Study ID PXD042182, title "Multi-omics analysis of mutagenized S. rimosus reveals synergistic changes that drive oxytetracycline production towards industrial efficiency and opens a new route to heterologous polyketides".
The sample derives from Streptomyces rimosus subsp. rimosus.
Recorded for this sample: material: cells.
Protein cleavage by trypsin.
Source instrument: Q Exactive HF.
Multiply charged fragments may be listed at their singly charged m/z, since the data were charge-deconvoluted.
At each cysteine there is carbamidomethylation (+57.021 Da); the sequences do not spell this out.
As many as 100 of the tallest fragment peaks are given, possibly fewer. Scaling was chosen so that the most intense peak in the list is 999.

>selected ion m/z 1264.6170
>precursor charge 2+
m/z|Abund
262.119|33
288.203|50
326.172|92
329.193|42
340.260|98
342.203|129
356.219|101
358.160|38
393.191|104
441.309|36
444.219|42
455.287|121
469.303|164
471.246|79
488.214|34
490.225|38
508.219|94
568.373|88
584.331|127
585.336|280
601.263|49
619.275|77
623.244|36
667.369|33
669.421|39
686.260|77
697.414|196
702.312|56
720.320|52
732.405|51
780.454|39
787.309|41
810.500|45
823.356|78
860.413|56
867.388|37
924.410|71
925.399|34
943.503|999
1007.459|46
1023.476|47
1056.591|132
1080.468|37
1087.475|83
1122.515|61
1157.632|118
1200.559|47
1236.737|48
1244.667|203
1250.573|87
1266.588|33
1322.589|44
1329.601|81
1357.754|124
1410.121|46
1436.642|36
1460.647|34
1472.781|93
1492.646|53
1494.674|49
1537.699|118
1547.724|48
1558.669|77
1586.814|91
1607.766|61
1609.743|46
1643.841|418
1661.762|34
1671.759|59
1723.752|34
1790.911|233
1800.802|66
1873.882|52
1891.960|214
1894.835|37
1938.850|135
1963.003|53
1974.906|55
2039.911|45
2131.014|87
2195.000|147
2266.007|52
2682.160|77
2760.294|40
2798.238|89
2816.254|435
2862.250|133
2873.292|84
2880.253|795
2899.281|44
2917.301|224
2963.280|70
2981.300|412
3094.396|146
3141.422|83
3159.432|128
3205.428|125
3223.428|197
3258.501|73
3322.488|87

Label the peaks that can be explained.
ion	m/z
y2 +IR	288.20
y5 +PAE	585.34
y6 +F	732.41
y8 +PN	943.50
y9 +L	1056.59
y10 +T	1157.63
y11 +S	1244.67
y12 +L	1357.75
y13 +D	1472.78
y14 +N	1586.81
y15 +G	1643.84
y16 +F	1790.91
y17 +T	1891.96
y18 +A	1963.00
b6-H2O	619.28
b7-H2O	720.32
b8-H2O	867.39
b9-H2O	924.41

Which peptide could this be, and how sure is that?
  FTSETATFGNDLSTLPNFPAEIR - 99%

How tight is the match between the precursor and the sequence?
The expected m/z is 1264.6188, making the error -1.4 ppm.